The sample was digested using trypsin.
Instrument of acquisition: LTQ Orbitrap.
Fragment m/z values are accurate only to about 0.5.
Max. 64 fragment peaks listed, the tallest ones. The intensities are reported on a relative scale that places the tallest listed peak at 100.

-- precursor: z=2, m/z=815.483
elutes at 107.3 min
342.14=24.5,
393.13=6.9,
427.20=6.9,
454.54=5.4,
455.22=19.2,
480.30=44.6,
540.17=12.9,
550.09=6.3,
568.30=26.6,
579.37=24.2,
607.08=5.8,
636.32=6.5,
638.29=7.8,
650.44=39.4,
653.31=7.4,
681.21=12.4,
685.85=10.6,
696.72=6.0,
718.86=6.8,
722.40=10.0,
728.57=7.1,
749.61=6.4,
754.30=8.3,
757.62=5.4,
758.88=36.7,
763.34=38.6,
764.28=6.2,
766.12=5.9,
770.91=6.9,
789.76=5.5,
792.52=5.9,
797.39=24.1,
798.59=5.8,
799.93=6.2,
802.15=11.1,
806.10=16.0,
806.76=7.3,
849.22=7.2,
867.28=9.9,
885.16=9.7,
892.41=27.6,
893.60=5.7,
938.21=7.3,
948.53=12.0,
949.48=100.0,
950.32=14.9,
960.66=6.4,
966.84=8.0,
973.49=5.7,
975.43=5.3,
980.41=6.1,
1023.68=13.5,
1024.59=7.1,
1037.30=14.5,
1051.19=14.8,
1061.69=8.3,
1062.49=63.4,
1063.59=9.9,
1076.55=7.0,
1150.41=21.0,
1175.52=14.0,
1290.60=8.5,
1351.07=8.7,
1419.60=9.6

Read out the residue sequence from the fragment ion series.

The uncharged mass of the precursor at m/z 815.483 (2+) is 1628.951 Da.

Series: y; read from: C-terminus; start: water plus a proton (19.018):
y? 393.13: +374.11 = unidentified residues
y? 480.30: +87.17 = S
y? 579.37: +99.07 = V
y? 650.44: +71.07 = A
y? 763.34: +112.90 = L/I
y? 892.41: +129.07 = E
y? 949.48: +57.07 = G
y? 1062.49: +113.01 = L/I
y? 1175.52: +113.03 = L/I
y? 1290.60: +115.08 = D
y? 1419.60: +129.00 = E
From the last y ion to the whole peptide (MH+): 210.36 = possibly L/I + P

We read the b series from the N-terminus, starting from a proton (1.007):
b? 455.22: +454.21 = unidentified residues
b? 568.30: +113.08 = L/I
b? 681.21: +112.91 = L/I
b? 867.28: +186.07 = possibly W, or A + D, or E + G, or S + V
b? 980.41: +113.13 = L/I
b? 1051.19: +70.78 = A
b? 1150.41: +99.22 = V

So far the sequence reads (210.36 Da)EDLLGELAVS(374.11 Da), with masses in place of the unread parts. L = Leu or Ile.

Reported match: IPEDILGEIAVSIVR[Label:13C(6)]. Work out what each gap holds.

210.36 = IP (calculated 210.137)
374.11 = IVR[Label:13C(6)] (calculated 374.274)
Peptide mass: 1628.944 Da (calculated).

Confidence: 0.99
Labelled peaks: y3 = 393.13 | y4 = 480.30 | y5 = 579.37 | y6 = 650.44 | y7 = 763.34 | y8 = 892.41 | y9 = 949.48 | y10 = 1062.49 | y11 = 1175.52 | y12 = 1290.60 | y13 = 1419.60 | y14++ = 758.88 | b4 = 455.22 | b5 = 568.30 | b6 = 681.21 | b8 = 867.28 | b9 = 980.41 | b10 = 1051.19 | b11 = 1150.41 | b5-H2O = 550.09 | b8-H2O = 849.22 | a4 = 427.20 | a5 = 540.17 | a6 = 653.31 | p-H2O++ = 806.10 | y7 iso1 = 764.28 | y8 iso1 = 893.60 | y9 iso1 = 950.32 | y10 iso1 = 1063.59